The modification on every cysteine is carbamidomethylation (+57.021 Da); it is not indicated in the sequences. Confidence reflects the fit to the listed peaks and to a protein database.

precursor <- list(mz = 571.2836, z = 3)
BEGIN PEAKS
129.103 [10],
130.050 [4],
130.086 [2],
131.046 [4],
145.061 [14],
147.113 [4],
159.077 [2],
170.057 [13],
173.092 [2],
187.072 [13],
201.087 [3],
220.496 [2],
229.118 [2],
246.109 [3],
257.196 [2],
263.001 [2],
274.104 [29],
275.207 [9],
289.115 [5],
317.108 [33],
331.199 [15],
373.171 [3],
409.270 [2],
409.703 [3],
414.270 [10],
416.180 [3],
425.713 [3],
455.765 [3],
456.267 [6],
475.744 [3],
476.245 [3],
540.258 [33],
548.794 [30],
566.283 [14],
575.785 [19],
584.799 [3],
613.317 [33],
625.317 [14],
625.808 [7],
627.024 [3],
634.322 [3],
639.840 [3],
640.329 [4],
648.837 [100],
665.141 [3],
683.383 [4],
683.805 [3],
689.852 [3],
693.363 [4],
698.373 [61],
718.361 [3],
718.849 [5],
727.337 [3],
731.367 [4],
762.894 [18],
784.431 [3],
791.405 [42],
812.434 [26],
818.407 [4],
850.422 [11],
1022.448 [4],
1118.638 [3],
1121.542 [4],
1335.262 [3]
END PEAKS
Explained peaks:
- y1-H2O, 129.103
- y1-NH3, 130.086
- b1, 131.046
- y1, 147.113
- internal GE-CO, 159.077
- b2-H2O, 170.057
- internal AE-CO, 173.092
- internal GE, 187.072
- internal AE, 201.087
- internal EV, 229.118
- y2-H2O, 257.196
- y2, 275.207
- a3, 289.115
- b3, 317.108
- b4, 416.180
- y8++, 455.765
- y10++, 548.794
- y11++, 613.317
- y12-H2O++, 639.840
- y12-NH3++, 640.329
- y12++, 648.837
- y6, 683.383
- y13-NH3++, 689.852
- y13++, 698.373
- y14++, 762.894
- y15++, 791.405
Candidate: [+43.0058]-SGEVAEGEARSPSHKK
P(correct): 99%
Competing matches: none
Precursor error: +0.3 ppm
Bonds covered: 10 of 15
Observed mass: 1710.829 Da

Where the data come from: Species: Homo sapiens. Conditions of this sample: strain: U2OS; treatment: untreated; time: 0 h; extract: His10-SUMO-2 conjugate purification (denaturing). The proteins had been digested by trypsin. Fragmentation was done with HCD.